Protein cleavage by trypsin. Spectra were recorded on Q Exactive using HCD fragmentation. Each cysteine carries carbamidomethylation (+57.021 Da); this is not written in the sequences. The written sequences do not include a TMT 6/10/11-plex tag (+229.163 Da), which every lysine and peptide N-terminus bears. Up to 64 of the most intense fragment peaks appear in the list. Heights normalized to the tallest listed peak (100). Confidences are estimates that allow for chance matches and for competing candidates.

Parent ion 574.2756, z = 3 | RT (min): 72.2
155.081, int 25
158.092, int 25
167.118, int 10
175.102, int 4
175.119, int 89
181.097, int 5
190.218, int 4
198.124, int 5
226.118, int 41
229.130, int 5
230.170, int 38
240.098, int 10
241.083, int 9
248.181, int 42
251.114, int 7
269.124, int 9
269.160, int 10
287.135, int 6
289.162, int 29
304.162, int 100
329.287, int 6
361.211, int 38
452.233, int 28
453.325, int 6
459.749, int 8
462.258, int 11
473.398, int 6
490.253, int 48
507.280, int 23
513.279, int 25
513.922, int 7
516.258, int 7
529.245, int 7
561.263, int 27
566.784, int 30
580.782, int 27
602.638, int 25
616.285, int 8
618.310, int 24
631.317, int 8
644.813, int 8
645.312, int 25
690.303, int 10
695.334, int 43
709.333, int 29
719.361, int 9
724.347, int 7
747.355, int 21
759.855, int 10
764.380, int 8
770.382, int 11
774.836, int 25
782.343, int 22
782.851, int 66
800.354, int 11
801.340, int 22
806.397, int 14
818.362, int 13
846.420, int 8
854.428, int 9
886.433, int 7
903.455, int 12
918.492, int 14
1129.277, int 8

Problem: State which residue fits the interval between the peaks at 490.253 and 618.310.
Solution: The difference is 128.057, which corresponds to glutamine (Q), residue mass 128.059.

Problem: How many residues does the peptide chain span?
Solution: Residue count: 11.

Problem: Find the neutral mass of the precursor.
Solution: 1719.805 Da, calculated as (m/z − 1.00728) × 3.

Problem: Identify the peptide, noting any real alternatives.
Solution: MEQERQEQEER (0.99)

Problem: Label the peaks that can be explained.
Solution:
- 175.119: y1
- 304.162: y2
- 561.263: y4
- 690.303: y5
- 818.362: y6
- 616.285: y9^2
- 361.211: b1
- 490.253: b2
- 618.310: b3
- 747.355: b4
- 903.455: b5
- 452.233: b5^2
- 516.258: b6^2
- 580.782: b7^2
- 644.813: b8^2
- 709.333: b9^2
- 158.092: y1-17
- 287.135: y2-17
- 800.354: y6-18
- 801.340: y6-17
- 886.433: b5-17
- 462.258: a2
- 719.361: a4
- 230.170: cleaved tag

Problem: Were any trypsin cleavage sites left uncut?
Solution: No cut occurred after R5, so the count is 1.

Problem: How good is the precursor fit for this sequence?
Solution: The mass error is 0.0 ppm, as the calculated m/z is 574.2756.

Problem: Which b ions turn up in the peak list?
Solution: b1, b2, b3, b4, b5, b6, b7, b8 and b9.

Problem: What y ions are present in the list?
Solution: y1, y2, y4, y5, y6 and y9.